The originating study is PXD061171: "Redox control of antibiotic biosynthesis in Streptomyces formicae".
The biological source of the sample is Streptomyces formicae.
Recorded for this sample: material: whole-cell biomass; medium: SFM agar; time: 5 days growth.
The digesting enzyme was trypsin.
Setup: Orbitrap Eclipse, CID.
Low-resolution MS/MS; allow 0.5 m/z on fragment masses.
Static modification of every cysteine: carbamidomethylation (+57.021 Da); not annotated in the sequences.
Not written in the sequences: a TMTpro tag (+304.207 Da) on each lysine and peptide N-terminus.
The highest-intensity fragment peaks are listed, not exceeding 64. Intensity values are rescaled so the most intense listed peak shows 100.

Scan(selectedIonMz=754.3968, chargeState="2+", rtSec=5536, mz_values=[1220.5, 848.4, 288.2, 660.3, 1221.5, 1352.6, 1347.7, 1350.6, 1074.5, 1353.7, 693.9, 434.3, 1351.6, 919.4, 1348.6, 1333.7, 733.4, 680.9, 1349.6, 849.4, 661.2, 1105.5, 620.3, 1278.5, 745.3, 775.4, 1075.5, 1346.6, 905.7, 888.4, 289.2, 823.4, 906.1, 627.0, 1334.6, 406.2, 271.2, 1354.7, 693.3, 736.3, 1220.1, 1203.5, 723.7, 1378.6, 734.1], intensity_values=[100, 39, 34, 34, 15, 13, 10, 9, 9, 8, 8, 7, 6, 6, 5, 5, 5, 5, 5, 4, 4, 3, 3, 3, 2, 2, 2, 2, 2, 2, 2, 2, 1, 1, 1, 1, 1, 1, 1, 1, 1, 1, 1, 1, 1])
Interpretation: EWLDAWDIR
Est. probability: 99%
Modifications: only the fixed ones | Calculated mass: 1506.7792 Da | Matched intensity: 75% | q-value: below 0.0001 | Protein match: Dihydroxy-acid dehydratase (ilvD, A0A291QDH3) | Location: 364-372 | Taxon: Streptomyces formicae | Measured neutral mass: 1506.779 Da | Stretches of unproven order: none
Explained peaks: y2 288.2; a1 406.2; b1 434.3; b2 620.3; y5 660.3; y5 13C 661.2; b3 733.4; precursor-H2O^2+ 745.3; y6 775.4; b4 848.4; b4 13C 849.4; b5 919.4; y8 1074.5; y8 13C 1075.5; b6 1105.5; b7 1220.5; b7 13C 1221.5; b8 1333.7; b8 13C 1334.6